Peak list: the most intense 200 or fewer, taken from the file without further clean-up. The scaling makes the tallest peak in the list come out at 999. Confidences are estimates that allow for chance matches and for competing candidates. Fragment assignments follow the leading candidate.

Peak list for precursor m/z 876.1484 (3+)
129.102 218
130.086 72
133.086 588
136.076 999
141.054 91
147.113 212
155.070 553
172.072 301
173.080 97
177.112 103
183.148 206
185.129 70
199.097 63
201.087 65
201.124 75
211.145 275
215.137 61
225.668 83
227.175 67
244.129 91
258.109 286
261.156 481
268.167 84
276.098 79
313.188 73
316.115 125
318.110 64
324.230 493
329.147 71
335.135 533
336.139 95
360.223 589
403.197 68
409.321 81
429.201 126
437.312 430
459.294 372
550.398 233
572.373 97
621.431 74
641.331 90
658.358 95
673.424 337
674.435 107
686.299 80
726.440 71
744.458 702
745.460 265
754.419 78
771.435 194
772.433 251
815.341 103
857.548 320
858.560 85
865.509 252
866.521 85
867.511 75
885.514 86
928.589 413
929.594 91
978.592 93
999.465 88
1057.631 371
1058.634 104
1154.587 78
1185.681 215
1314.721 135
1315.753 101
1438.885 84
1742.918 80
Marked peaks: 147.11 is y1, 261.16 is y2, 360.22 is y3, 459.29 is y4, 572.37 is y5, 673.42 is y6, 744.46 is y7, 857.55 is y8, 928.59 is y9, 1057.63 is y10, 1185.68 is y11, 1314.72 is y12, 1742.92 is y16, 172.07 is b2, 335.14 is b3, 658.36 is b6, 771.44 is b7, 129.10 is y1-H2O, 130.09 is y1-NH3, 244.13 is y2-NH3, 726.44 is y7-H2O, 318.11 is b3-NH3, 641.33 is b6-NH3, 754.42 is b7-NH3, 867.51 is b8-NH3, 183.15 is internal-PI-CO, 185.13 is internal-IA, 201.09 is internal-AE, 211.15 is internal-PI, 215.14 is internal-TL, 227.18 is internal-IL, 258.11 is internal-EQ, 313.19 is internal-VVN, 316.12 is internal-AED, 324.23 is internal-PIL, 329.15 is internal-QEA, 429.20 is internal-IAED, 437.31 is internal-PILI, 550.40 is internal-PILII, 621.43 is internal-PILIIA, 136.08 is imm(Y), 336.14 is b3+i, 745.46 is y7+i, 929.59 is y9+i, 1058.63 is y10+i
Call: NGYPILIIAEDIEQEALATLVVNK [very strong]
Modified residues: none; Intensity explained: 75%; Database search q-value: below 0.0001; Protein: RuBisCO large subunit-binding protein subunit beta, chloroplastic (LOC101253117, A0A3Q7ECG0); Protein positions: 296-319; Precursor neutral mass: 2625.423 Da; Residues whose order the peaks leave open: N1-G2, P4-L6, A9-I12

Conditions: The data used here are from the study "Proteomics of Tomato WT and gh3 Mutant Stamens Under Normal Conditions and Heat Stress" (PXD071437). Sample species: Solanum lycopersicum. Sample conditions: strain: Micro-Tom; material: stamens from 10 mm floral buds. Protein digestion was performed with trypsin. Tandem mass spectra were obtained on Q Exactive.